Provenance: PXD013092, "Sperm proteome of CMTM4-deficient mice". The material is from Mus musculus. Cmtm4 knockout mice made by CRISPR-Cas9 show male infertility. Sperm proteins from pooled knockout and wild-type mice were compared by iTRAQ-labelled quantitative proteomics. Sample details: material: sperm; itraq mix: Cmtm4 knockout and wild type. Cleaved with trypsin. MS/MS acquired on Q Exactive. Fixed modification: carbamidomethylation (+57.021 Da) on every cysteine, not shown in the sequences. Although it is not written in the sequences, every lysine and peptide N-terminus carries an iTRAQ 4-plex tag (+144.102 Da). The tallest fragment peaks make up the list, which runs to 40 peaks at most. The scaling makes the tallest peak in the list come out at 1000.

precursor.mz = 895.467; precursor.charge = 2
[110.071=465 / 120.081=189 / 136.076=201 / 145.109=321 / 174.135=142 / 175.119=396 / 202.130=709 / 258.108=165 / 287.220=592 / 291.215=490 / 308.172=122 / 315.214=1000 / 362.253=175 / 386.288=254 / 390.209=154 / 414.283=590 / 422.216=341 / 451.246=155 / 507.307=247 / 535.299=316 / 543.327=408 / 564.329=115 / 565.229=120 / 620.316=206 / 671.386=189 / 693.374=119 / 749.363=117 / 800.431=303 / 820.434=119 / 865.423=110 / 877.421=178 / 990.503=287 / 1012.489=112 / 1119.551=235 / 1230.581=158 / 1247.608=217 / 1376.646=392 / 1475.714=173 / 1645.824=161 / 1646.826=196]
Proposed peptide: GIVEQEIQEMVSQR - 0.99
Theoretical neutral mass: 1788.9162 Da
Intensity explained: 66%
Bonds covered: 11 of 13
Protein's organism: Mus musculus
Neutral mass: 1788.919 Da
Annotation: tag ion (145.109) | a1 (174.135) | y1 (175.119) | b1 (202.130) | internal EQ (258.108) | a2 (287.220) | b2 (315.214) | a3 (386.288) | y3 (390.209) | b3 (414.283) | b4 (543.327) | y5 (620.316) | b5 (671.386) | y6 (749.363) | b6 (800.431) | y7 (877.421) | y8 (990.503) | y9 (1119.551) | y10-17 (1230.581) | y10 (1247.608) | y11 (1376.646) | y12 (1475.714)